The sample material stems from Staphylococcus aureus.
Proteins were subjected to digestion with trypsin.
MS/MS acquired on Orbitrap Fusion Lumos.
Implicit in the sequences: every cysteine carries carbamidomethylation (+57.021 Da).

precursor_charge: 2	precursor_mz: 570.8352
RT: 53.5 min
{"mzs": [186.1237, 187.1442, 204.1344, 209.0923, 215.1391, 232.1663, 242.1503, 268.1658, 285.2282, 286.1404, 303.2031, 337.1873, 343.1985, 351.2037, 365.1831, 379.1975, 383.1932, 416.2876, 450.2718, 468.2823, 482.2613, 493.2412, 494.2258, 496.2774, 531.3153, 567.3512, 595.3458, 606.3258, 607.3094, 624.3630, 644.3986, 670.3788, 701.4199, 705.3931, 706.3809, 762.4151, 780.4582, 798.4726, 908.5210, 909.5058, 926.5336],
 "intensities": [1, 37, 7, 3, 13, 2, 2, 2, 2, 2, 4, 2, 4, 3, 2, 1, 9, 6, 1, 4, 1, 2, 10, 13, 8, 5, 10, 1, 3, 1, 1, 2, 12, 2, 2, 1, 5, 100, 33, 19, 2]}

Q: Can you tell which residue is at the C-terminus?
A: K (lysine).

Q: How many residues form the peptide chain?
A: 11 residues long.

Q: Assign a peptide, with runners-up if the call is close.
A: TLQPGLDLVGK (0.99)

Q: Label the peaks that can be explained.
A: {"y2": 204.13, "y3": 303.20, "y4": 416.29, "y5": 531.32, "y6": 644.40, "y7": 701.42, "y8": 798.47, "y9": 926.53, "b2": 215.14, "b3": 343.20, "y2-H2O": 186.12, "y8-H2O": 780.46, "y9-H2O": 908.52, "y9-NH3": 909.51, "a2": 187.14, "int(LQ)": 242.15, "int(PGL)": 268.17, "int(GLD)": 286.14, "int(PGLD)": 383.19, "int(PGLDL)": 496.28, "int(PGLDLV)": 595.35}